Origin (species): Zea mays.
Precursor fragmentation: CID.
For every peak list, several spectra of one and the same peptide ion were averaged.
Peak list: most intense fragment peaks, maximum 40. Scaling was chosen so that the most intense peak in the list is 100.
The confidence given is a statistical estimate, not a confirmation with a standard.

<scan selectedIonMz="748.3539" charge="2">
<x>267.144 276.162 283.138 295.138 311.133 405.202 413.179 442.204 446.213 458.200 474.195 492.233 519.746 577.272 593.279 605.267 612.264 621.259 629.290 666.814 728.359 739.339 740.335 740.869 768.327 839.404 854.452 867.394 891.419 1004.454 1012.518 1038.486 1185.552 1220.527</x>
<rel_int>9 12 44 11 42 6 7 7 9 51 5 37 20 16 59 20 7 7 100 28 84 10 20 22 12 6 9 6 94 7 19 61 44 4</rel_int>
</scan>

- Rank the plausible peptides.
  YFFFYVHSETR
Match confidence: 99%

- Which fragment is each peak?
  internal-FF-CO at 267.144; y2 at 276.162; a2 at 283.138; internal-FF at 295.138; b2 at 311.133; y3 at 405.202; internal-FFF at 442.204; y7++ at 446.213; b3 at 458.200; y4 at 492.233; y8++ at 519.746; a4 at 577.272; y9++ at 593.279; b4 at 605.267; y5-NH3 at 612.264; y5 at 629.290; y10++ at 666.814; y6 at 728.359; precursor-H2O++ at 739.339; a5 at 740.335; b5 at 768.327; a6 at 839.404; b6 at 867.394; y7 at 891.419; b7 at 1004.454; y8 at 1038.486; y9 at 1185.552; b9 at 1220.527

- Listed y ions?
  y2, y3, y4, y5, y6, y7, y8, y9 and y10.

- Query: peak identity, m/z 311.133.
  The ion b2 gives the peak at m/z 311.133; it corresponds to the first 2 residues (YF), charge 1+.

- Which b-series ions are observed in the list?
  b2, b3, b4, b5, b6, b7 and b9.